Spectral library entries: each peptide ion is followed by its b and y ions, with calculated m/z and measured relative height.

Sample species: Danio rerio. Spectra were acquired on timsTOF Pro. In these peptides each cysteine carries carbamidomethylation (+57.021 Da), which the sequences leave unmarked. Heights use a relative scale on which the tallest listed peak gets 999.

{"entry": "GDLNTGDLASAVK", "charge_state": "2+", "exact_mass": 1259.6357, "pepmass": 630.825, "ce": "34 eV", "mz": [286.140,404.250,475.287,501.230,588.372,703.398,760.420,861.468,975.511], "intensity": [437,250,425,262,225,524,999,562,187], "annotation": ["b3","y4","y5","b5","y6","y7","y8","y9","y10"]}

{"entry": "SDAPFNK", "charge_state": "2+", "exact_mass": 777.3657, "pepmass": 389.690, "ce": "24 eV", "mz": [261.156,274.103,408.224,505.277,576.314,632.267,691.341], "intensity": [288,216,331,245,999,43,91], "annotation": ["y2","b3","y3","y4","y5","b6","y6"]}

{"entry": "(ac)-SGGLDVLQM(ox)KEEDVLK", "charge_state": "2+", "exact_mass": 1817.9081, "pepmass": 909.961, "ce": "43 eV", "mz": [244.093,260.197,357.177,359.265,472.204,474.292,571.272,603.335,684.356,732.377,812.415,860.472,959.450,1007.508,1135.566,1248.650,1347.719,1460.657], "intensity": [417,315,535,228,999,645,456,480,118,260,354,205,102,307,189,165,79,181], "annotation": ["b3","y2","b4","y3","b5","y4","b6","y5","b7","y6","b8","y7","b9","y8","y9","y10","y11","b13"]}

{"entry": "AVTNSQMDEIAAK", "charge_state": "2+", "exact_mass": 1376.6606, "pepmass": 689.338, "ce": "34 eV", "mz": [218.150,272.160,289.187,386.203,402.271,473.235,531.314,601.294,646.341,732.334,777.381,847.361,905.440,976.404,992.472,1089.488,1106.515,1160.525,1207.562], "intensity": [431,463,442,484,852,831,662,242,999,126,389,105,389,116,704,210,200,105,326], "annotation": ["y2","b3","y3","b4","y4","b5","y5","b6","y6","b7","y7","b8","y8","b9","y9","b10","y10","b11","y11"]}